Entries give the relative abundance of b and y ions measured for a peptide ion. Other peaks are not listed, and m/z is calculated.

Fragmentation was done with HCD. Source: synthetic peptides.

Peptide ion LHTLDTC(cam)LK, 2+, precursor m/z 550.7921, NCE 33
147.113	158 y1
251.150	999 b2
260.197	90 y2
352.198	102 b3
420.228	106 y3
494.250	265 y8++
521.275	242 y4
580.309	27 b5
636.302	139 y5
681.357	15 b6
749.386	192 y6
841.387	39 b7
850.434	832 y7
987.493	46 y8

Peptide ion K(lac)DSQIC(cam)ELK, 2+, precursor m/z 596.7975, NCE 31
147.113	722 y1
260.197	550 y2
316.150	999 b2
389.239	228 y3
531.241	329 b4
644.325	192 b5
790.413	28 y6
804.356	15 b6
877.445	2 y7
992.472	5 y8

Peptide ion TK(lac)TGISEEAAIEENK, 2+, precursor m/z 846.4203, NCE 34
147.113	288 y1
261.156	252 y2
302.171	563 b2
403.219	479 b3
632.325	319 y5
774.399	439 y7
789.399	999 b7
1119.516	461 y10
1390.670	493 y13

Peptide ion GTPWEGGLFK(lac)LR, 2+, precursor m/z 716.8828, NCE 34
159.076	65 b2
175.119	174 y1
256.129	23 b3
288.203	65 y2
442.208	14 b4
488.319	67 y3
571.251	15 b5
589.322	14 y9++
635.388	135 y4
637.848	164 y10++
748.472	59 y5
805.493	164 y6
862.515	948 y7
991.557	999 y8
1177.636	420 y9
1274.689	119 y10

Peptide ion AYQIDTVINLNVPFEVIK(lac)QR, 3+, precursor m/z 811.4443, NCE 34
175.119	172 y1
235.108	75 b2
303.178	36 y2
363.166	158 b3
476.250	27 b4
503.294	95 y3
544.809	109 y8++
616.378	138 y4
692.325	37 b6
715.446	139 y5
791.393	64 b7
844.489	177 y6
904.477	37 b8
991.557	128 y7
1018.520	30 b9
1065.578	22 b18++
1088.610	999 y8
1131.604	25 b10
1187.678	49 y9
1301.721	74 y10
1344.716	24 b12
1528.848	20 y12

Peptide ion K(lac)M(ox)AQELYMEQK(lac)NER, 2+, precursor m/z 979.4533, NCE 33
175.119	275 y1
304.162	75 y2
348.159	504 b2
418.204	236 y3
419.196	265 b3
547.254	111 b4
618.321	245 y4
676.297	120 b5
746.379	370 y5
875.422	448 y6
1006.462	707 y7
1169.526	999 y8
1282.610	673 y9
1411.652	559 y10
1539.711	271 y11
1540.702	186 b11
1610.748	732 y12

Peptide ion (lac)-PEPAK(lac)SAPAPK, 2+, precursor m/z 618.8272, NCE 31
147.113	393 y1
170.081	632 b1
242.150	6 y5++
244.166	486 y2
299.124	138 b2
315.203	68 y3
385.724	31 y7++
396.177	93 b3
412.255	220 y4
413.203	44 b7++
467.214	18 b4
469.769	999 y9++
483.293	96 y5
534.290	32 y10++
570.325	175 y6
667.330	15 b5
754.362	5 b6
770.441	136 y7
825.399	38 b7
841.478	119 y8
922.452	7 b8
938.531	484 y9
993.489	6 b9
1067.573	22 y10
1090.542	111 b10

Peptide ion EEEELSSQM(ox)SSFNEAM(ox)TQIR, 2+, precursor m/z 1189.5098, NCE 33
175.119	442 y1
259.092	999 b2
517.309	593 y4
735.382	510 y6
978.467	346 y8
1299.600	698 y11